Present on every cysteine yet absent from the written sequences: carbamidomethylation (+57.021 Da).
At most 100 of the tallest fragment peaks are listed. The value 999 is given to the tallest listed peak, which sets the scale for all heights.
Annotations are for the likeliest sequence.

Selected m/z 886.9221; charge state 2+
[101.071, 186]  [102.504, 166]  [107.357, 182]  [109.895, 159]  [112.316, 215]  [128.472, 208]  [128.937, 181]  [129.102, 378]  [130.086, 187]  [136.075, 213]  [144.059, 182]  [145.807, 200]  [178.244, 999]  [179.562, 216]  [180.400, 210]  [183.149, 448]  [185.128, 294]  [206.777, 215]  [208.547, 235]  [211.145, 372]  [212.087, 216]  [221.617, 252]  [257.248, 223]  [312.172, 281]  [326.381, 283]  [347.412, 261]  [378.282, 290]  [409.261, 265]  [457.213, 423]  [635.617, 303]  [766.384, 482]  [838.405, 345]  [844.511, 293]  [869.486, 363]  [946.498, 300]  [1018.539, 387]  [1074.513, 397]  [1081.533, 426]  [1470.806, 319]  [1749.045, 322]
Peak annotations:
  457.213 y3
  1074.513 y9
  211.145 b2
  129.102 y1-H2O
  130.086 y1-NH3
  1081.533 y10-CH4SO
  183.149 a2
  101.071 imm. Q
  136.075 imm. Y
Call: LPTGCVATAM[Oxidation]AQVM[Oxidation]YK
Est. probability: 0.60
Neutral mass: 1771.830 Da

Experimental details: The sample was sourced from Prevotella intermedia ATCC 25611 = DSM 20706. Conditions of this sample: strain: ATCC 25611; medium: brain-heart infusion and tryptic soy broth with hemin, vitamin K and cysteine; time: 24 h growth. enzyme=trypsin. Which instrument? Orbitrap Fusion Lumos.